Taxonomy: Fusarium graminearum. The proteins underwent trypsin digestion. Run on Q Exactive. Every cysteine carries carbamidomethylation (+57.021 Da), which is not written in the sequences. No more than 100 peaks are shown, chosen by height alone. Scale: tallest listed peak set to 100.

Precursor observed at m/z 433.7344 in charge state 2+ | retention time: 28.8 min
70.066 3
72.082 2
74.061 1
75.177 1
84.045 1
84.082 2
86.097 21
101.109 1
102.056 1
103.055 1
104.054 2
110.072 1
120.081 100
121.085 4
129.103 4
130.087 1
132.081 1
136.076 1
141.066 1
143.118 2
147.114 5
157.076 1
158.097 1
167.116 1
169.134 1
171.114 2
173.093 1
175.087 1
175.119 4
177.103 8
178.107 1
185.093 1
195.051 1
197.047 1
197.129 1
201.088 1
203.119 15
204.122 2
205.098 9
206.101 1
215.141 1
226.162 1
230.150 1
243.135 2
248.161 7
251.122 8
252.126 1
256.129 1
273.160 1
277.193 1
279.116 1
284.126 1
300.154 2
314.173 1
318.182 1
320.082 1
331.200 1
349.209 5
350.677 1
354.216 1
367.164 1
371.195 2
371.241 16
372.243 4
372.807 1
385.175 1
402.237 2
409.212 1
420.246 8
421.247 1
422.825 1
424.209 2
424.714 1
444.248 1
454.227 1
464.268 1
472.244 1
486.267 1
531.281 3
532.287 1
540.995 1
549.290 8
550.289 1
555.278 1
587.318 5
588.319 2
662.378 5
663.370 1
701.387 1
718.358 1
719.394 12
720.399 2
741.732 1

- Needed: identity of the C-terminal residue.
  That is lysine (K).

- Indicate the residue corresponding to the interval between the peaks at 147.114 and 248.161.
  A residue mass of 101.048, that of threonine (T), matches the observed gap of 101.047.

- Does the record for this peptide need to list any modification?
  Modifications to report: none.

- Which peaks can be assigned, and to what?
  147.114: y1+ +K, 248.161: y2+ +T, 349.209: y3+ +T, 420.246: y4+ +A, 549.290: y5+ +E, 662.378: y6+ +L, 719.394: y7+ +G, 205.098: b2+ +FG, 318.182: b3+ +L, 129.103: y1-H2O+, 130.087: y1-NH3+, 230.150: y2-H2O+, 331.200: y3-H2O+, 402.237: y4-H2O+, 531.281: y5-H2O+, 701.387: y7-H2O+, 177.103: a2+, 143.118: int GL-CO, 171.114: int GL, 173.093: int AT, 201.088: int EA, 215.141: int LE-CO, 243.135: int LE, 300.154: int GLE, 314.173: int LEA, 371.195: int GLEA, 74.061: immonium T, 84.045: immonium E-H2O, 84.082: immonium K-NH3, 86.097: immonium L/I, 101.109: immonium K, 102.056: immonium E, 120.081: immonium F, 121.085: immonium F 13C, 178.107: a2+ 13C, 206.101: b2+ 13C, 421.247: y4+ 13C, 532.287: y5-H2O+ 13C, 550.289: y5+ 13C, 720.399: y7+ 13C

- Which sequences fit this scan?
  FGLEATTK
Probability: 99%
Probable second peptide in the scan: FMTDPVR (2+), giving 175.119: y1+, 279.116: b2+, 371.241: y3+, 486.267: y4+, 587.318: y5+, 718.358: y6+